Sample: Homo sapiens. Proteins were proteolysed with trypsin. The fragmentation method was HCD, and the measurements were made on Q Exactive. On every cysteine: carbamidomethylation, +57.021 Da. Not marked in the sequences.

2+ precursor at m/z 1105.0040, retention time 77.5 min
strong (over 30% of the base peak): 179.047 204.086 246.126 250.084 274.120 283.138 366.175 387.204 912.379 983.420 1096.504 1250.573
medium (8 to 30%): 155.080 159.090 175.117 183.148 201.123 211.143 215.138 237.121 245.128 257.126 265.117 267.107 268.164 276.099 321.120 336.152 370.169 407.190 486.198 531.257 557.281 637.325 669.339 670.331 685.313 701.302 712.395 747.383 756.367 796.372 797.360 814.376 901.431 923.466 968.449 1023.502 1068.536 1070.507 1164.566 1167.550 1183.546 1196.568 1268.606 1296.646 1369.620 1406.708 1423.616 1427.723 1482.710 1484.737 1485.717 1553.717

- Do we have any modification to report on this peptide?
  None to report.

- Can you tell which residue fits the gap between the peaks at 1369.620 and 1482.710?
  Difference 113.090, in line with leucine or isoleucine (L/I) (residue mass 113.084).

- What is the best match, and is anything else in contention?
  #1 CLLPGQSGPLCDALATYAAAC [almost certain]

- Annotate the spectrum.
  179.047	y_1
246.126	a_2
250.084	y_2
268.164	internal LPG
274.120	b_2
283.138	internal PGQ
321.120	y_3
336.152	internal ATY
370.169	internal PGQS
387.204	b_3
407.190	internal ATYA
486.198	internal PLCD
669.339	b_6
756.367	b_7
1183.546	b_11
1369.620	b_13
1482.710	b_14

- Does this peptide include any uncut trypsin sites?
  Missed sites: 0.